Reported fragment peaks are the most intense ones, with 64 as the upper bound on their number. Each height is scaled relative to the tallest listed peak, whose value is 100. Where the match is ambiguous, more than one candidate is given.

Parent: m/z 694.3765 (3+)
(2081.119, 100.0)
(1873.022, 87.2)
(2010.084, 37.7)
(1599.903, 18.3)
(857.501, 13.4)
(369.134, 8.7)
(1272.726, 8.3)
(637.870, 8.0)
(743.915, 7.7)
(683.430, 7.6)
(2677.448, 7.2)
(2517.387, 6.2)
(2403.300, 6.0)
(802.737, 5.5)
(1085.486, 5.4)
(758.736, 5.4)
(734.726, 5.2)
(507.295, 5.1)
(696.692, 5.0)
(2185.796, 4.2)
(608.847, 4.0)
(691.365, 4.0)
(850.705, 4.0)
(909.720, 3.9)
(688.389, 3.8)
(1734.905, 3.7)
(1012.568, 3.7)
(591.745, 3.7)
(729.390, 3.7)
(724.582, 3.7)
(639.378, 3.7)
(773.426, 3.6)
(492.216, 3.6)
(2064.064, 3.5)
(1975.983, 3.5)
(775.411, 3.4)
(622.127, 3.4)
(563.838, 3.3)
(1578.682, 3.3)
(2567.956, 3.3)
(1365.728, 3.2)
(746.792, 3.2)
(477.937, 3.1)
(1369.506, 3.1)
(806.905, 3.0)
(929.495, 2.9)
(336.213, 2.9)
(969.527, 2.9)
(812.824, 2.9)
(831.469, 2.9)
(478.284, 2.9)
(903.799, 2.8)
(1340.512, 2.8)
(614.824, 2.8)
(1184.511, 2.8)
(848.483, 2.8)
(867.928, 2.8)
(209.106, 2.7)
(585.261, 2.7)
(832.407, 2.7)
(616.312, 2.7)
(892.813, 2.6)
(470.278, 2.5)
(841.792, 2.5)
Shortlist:
1. AHC[Carbamidomethyl]LLVDFLHQVGLFRR (very high, 99%)
Modifications: carbamidomethylation on C3
Molecular formula: C95H149N29O22S
Calculated monoisotopic mass: 2080.1153 Da
Backbone bonds with an ion: 8 of 16
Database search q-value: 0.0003
Measured neutral mass: 2080.108 Da
Order taken from the database: V6-D7, F8-L9, H10-L14, F15-R17
Assigned peaks:
| m/z | ion |
|---|---|
| 209.106 | b2 |
| 369.134 | b3 |
| 478.284 | y3 |
| 743.915 | y12++ |
| 848.483 | y14-NH3++ |
| 1012.568 | y8 |
| 1272.726 | y10 |
| 1599.903 | y13 |
| 1873.022 | y15 |
| 2010.084 | y16 |
| 2081.119 | parent |

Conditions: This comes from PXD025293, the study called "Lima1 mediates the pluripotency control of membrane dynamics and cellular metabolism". Sample source (organism): Mus musculus. Recorded for this sample: treatment: proximity-dependent biotinylation of Lima1 interactors; extract: anti-biotin antibody enrichment of biotinylated peptides. The enzyme used for digestion was trypsin. Acquisition was done on timsTOF Pro. These are deconvoluted peaks, so an ion of higher charge, the precursor included, can appear at its 1+ m/z.